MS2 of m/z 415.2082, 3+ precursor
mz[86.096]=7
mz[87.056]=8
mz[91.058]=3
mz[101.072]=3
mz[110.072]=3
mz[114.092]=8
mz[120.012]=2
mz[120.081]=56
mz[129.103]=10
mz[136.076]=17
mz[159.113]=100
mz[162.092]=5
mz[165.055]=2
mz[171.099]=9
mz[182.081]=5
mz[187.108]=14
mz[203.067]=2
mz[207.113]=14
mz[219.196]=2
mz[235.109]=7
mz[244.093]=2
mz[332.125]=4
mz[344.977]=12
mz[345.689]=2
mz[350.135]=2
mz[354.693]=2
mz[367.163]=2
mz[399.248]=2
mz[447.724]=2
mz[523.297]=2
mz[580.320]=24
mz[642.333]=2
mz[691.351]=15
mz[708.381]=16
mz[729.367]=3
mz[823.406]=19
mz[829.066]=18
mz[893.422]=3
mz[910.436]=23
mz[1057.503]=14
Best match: SVFSDQGGRKY
Chance of being right: 99%
Modified residues: none
Elemental formula: C54H82N16O18
Monoisotopic mass: 1242.5993 Da
Bond coverage: 7 of 10
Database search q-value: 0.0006
Source protein: Protein phosphatase 1D (PPM1D, O15297)
Order not fixed by the main ion series: S1-V2, G8-K10
Assignments:
  101.072 imm(Q)
  120.081 imm(F)
  136.076 imm(Y)
  159.113 a2
  182.081 y1
  187.108 b2
  203.067 internal SD
  207.113 internal FS-CO
  235.109 internal FS
  244.093 internal DQ
  332.125 internal FSD-H2O
  350.135 internal FSD
  354.693 y6++
  399.248 internal GGRK
  523.297 y4
  580.320 y5
  691.351 y6-NH3
  708.381 y6
  823.406 y7
  910.436 y8
  1057.503 y9

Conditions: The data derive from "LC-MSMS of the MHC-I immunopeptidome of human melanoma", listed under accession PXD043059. Source organism: Homo sapiens. The sample: extract: MHC class I immunoprecipitated peptides. Was there a digestion step? No, the peptides were measured without protease treatment. Spectrometer: orbitrap.